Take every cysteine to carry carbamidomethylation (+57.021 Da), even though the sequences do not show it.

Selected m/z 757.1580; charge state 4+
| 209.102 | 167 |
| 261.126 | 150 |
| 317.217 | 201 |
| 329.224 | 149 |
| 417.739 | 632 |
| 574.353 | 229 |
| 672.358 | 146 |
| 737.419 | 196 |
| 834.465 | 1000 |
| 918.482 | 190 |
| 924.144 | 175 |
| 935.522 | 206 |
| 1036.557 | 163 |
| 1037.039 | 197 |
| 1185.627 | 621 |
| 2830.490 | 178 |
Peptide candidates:
  AALTEDGRPPLVLVHGDTFTTPYGSLIGK 0.90
Protein: UDP-N-acetylglucosamine 2-epimerase (RAM_45705, A0A9R0UE48); Protein positions: 96-124; Taxon: Amycolatopsis mediterranei; Neutral mass: 3024.603 Da; Order not fixed by the main ion series: A1-L3, T4-F19, G24-L26, I27-K29
Fragment matches:
m/z 317.217: y3
m/z 574.353: y6
m/z 737.419: y7
m/z 834.465: y8
m/z 417.739: y8^2
m/z 935.522: y9
m/z 1036.557: y10
m/z 924.144: y26^3
m/z 918.482: y9-NH3
m/z 1037.039: b20-H2O^2

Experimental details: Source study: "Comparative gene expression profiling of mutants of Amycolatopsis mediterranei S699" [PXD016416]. Organism(s): Amycolatopsis mediterranei S699. Conditions of this sample: material: cells. Protease: trypsin. Instrument of acquisition: Q Exactive.